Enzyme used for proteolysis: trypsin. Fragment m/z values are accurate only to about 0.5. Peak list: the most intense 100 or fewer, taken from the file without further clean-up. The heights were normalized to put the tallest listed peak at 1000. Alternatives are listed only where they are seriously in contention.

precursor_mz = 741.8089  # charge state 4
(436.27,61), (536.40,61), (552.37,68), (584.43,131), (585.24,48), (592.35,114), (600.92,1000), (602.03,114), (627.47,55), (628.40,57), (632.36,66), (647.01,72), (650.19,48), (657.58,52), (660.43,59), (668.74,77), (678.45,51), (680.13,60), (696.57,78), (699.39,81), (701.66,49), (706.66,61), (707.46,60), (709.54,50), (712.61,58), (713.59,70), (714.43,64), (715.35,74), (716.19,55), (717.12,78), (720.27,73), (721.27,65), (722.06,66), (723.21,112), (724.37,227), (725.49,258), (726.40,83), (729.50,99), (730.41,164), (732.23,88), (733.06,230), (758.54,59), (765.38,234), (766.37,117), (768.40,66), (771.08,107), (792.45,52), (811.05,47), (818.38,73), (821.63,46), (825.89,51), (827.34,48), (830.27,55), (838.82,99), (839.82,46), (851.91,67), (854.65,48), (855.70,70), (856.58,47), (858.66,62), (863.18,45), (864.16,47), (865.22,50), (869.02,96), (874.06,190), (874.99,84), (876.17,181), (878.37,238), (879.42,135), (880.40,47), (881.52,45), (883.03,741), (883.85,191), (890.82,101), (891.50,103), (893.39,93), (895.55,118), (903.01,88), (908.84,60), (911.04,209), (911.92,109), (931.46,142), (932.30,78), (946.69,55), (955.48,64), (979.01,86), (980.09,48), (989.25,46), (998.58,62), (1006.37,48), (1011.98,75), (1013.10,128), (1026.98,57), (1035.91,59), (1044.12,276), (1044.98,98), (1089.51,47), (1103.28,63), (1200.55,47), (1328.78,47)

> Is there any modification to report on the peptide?
Yes. The peptide carries the following: oxidation on M9.

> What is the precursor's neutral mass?
Applying (m/z − 1.00728) × 4 yields 2963.206 Da.

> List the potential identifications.
KPDDWDDEM[Oxidation]DGEWEPPQIDNPEYK (almost certain, 98%)

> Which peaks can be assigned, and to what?
y4+ at 536.40, y5+ +N at 650.19, y6+ +D at 765.38, y7+ +I at 878.37, y8+ +Q at 1006.37, y10+ +PP at 1200.55, y10++ at 600.92, y12++ +WE at 758.54, b12++ at 725.49, b14++ +WE at 883.03, b15++ +P at 931.46, b17++ +PQ at 1044.12, b14-H2O++ at 874.06, y6+ isotope at 766.37, y7+ isotope at 879.42

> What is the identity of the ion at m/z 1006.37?
Ion: y8+. m/z: 1006.37. Corresponds to the last 8 residues (QIDNPEYK), charge 1+.

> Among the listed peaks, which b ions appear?
b12, b14, b15 and b17.